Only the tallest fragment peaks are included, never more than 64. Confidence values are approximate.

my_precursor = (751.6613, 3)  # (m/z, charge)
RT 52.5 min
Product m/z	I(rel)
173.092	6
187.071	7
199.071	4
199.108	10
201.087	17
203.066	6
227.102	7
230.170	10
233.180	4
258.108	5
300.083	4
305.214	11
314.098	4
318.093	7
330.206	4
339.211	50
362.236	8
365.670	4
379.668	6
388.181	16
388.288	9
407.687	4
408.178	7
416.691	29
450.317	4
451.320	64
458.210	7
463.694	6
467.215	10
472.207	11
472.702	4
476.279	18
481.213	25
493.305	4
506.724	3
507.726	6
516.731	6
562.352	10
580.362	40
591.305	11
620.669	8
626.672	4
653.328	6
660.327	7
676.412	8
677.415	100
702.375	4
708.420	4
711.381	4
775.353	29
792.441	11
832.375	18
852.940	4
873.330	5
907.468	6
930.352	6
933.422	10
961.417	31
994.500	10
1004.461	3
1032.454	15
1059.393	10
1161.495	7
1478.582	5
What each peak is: 451.32 y1, 580.36 y2, 677.42 y3, 339.21 y3²⁺, 792.44 y4, 907.47 y5, 994.50 y6, 362.24 b1, 476.28 b2, 591.31 b3, 873.33 b5, 930.35 b6, 1059.39 b7, 562.35 y2-H2O, 330.21 y3-H2O²⁺, 660.33 b4-H3PO4, 775.35 b5-H3PO4, 832.38 b6-H3PO4, 961.42 b7-H3PO4, 1032.45 b8-H3PO4, 1161.50 b9-H3PO4, 1478.58 b12-H3PO4, 173.09 EA-CO internal, 187.07 GE internal, 199.11 PE-CO internal, 201.09 EA internal, 203.07 SD internal, 227.10 PE internal, 258.11 GEA internal, 300.08 SDD-H2O internal, 318.09 SDD internal, 305.21 cleaved tag
Peptide candidates: {"(+304.21)-GNDS(+79.97)DGEAESDDPEK(+304.21)": "secure, 99%"}
Elemental formula: C75[13C]14H140N19[15N]4O42P
Source protein: Vacuolar protein sorting-associated protein 4B (Vps4b, P46467)
Residues: 99-113
Neutral mass: 2251.962 Da
Residues the ladder does not order: S4-D5, A8-E9

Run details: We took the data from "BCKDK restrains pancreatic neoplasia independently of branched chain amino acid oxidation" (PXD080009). Derived from Mus musculus. Experimental condition: material: pancreas tissue; extract: phosphopeptide enrichment (Fe-NTA). The protease used was trypsin. Mass spectrometer: Orbitrap Fusion Lumos. Fragmentation method: HCD.